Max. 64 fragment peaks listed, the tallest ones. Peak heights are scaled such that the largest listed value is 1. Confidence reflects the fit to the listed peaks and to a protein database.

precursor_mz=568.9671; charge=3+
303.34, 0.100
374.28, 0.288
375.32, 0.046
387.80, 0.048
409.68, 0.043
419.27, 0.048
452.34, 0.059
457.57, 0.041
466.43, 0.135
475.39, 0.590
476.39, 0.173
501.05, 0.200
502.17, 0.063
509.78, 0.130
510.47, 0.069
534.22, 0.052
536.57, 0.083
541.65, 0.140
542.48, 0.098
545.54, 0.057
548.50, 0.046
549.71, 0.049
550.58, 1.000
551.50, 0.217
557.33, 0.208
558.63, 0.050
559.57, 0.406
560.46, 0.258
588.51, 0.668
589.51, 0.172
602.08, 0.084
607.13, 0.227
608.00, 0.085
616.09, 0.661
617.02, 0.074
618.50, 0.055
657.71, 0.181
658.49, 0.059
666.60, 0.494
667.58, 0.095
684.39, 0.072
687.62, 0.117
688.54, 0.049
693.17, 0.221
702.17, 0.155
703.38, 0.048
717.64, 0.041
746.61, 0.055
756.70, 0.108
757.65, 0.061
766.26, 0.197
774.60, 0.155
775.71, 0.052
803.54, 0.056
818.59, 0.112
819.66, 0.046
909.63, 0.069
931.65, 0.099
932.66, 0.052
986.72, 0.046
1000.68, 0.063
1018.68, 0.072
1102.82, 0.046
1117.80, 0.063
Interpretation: KSQSNSADISVLTAQR, 99%
Calculated monoisotopic mass: 1703.8802 Da | Mass error: -0.4 ppm | Protein's organism: Selaginella moellendorffii | Neutral mass: 1703.879 Da | Order not fixed by the main ion series: K1-N5, S6-D8
Annotation:
550.58	b11-H2O(2+)
588.51	y5
616.09	b12(2+)
475.39	y4
666.60	b13(2+)
559.57	b11(2+)
374.28	y3
607.13	b12-H2O(2+)
693.17	b14-H2O(2+)
501.05	b10-H2O(2+)
766.26	b15(2+)
657.71	b13-H2O(2+)
476.39	y4 iso1
589.51	y5 iso1
702.17	b14(2+)
774.60	y7
466.43	b9(2+)
509.78	b10(2+)
687.62	y6
818.59	b8
303.34	y2
931.65	b9
1018.68	b10
1000.68	b10-H2O
1117.80	b11
545.54	b5
932.66	b9 iso1
775.71	y7 iso1
688.54	y6 iso1
375.32	y3 iso1
819.66	b8 iso1

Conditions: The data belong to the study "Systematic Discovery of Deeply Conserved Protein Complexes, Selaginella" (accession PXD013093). The sample analysed here came from Selaginella moellendorffii. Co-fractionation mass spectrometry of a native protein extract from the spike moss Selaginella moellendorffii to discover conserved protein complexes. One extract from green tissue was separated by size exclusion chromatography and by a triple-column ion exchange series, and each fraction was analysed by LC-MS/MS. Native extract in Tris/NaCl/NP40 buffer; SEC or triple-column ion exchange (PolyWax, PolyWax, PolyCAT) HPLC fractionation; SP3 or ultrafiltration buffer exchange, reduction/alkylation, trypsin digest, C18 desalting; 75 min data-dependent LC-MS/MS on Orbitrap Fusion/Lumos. Sample details: run type: fraction series; material: green tissue; extract: native protein extract, size exclusion chromatography; fraction: SEC fraction 26. The proteins underwent trypsin digestion. Tandem mass spectra were obtained on Orbitrap Fusion Lumos. Fragments were measured at unit resolution, so match them within 0.5 m/z.